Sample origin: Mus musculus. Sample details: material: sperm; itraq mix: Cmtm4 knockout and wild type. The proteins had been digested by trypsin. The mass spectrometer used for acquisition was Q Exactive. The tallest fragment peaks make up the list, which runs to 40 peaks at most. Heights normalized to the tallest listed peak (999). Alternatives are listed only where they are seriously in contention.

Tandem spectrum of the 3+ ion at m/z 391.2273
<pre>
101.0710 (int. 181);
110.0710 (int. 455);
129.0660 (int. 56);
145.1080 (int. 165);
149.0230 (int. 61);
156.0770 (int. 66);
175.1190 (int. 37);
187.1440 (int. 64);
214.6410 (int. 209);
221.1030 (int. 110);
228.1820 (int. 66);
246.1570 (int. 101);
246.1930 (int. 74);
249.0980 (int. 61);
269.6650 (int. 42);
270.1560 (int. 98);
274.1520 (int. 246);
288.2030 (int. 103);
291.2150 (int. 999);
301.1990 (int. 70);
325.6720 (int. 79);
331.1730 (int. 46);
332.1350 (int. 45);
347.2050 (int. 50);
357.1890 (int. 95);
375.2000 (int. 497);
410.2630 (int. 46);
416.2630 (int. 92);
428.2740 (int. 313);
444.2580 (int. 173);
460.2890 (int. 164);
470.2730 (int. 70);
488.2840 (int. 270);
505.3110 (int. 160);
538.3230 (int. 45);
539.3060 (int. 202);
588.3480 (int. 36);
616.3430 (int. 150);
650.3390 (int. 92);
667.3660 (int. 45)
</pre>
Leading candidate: (itraq4)-ETLQQHK(itraq4)
Reliability: 0.99
Calculated mass: 1170.6601 Da
Precursor error: +0.0 ppm
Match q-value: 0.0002
Protein: Endoplasmin (Hsp90b1, P08113)
Protein positions: 449-455
Observed mass: 1170.660 Da
Peak labels:
<pre>
101.0710 (int. 181) = imm. Q;
110.0710 (int. 455) = imm. H;
129.0660 (int. 56) = unassigned;
145.1080 (int. 165) = whole tag;
149.0230 (int. 61) = unassigned;
156.0770 (int. 66) = unassigned;
175.1190 (int. 37) = unassigned;
187.1440 (int. 64) = unassigned;
214.6410 (int. 209) = y2++;
221.1030 (int. 110) = unassigned;
228.1820 (int. 66) = unassigned;
246.1570 (int. 101) = a1;
246.1930 (int. 74) = unassigned;
249.0980 (int. 61) = unassigned;
269.6650 (int. 42) = unassigned;
270.1560 (int. 98) = y3-NH3++;
274.1520 (int. 246) = b1;
288.2030 (int. 103) = unassigned;
291.2150 (int. 999) = y1;
301.1990 (int. 70) = unassigned;
325.6720 (int. 79) = unassigned;
331.1730 (int. 46) = unassigned;
332.1350 (int. 45) = unassigned;
347.2050 (int. 50) = a2;
357.1890 (int. 95) = b2-H2O;
375.2000 (int. 497) = b2;
410.2630 (int. 46) = y2-H2O;
416.2630 (int. 92) = unassigned;
428.2740 (int. 313) = y2;
444.2580 (int. 173) = unassigned;
460.2890 (int. 164) = a3;
470.2730 (int. 70) = b3-H2O;
488.2840 (int. 270) = b3;
505.3110 (int. 160) = unassigned;
538.3230 (int. 45) = y3-H2O;
539.3060 (int. 202) = y3-NH3;
588.3480 (int. 36) = a4;
616.3430 (int. 150) = b4;
650.3390 (int. 92) = unassigned;
667.3660 (int. 45) = y4-NH3
</pre>